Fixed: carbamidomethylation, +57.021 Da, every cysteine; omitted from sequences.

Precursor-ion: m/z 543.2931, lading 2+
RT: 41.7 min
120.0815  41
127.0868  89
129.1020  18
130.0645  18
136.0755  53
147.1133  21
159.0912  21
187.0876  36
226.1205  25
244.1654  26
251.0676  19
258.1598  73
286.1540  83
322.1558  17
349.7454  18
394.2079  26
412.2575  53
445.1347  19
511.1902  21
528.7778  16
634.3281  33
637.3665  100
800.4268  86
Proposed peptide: VWYPQPAPK
Confidence: very strong, 99%
Modified residues: none; Chemical formula: C54H76N12O12; Theoretical neutral mass: 1084.5706 Da; Mass error: +1.0 ppm; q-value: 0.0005; Precursor neutral mass: 1084.572 Da; Cleavage: one end was not made by the enzyme; Order not shown by the fragments: V1-W2, P4-Q5, P6-A7
Fragment assignments:
y1-18	129.10
immonium Y	136.08
y1	147.11
immonium W	159.09
int(PQ)	226.12
y2	244.17
a2	258.16
b2	286.15
int(PQPA)	394.21
y4	412.26
y6	637.37
y7	800.43

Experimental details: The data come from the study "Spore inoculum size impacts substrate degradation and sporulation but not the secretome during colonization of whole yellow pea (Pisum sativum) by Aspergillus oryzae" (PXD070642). Organisms in this study: Lathyrus oleraceus and Aspergillus oryzae RIB40. The sample: material: aqueous extract of colonized pea; time: 7 days; medium: whole yellow pea (solid-state fermentation). The digestion used trypsin. Spectra from Orbitrap Exploris 480.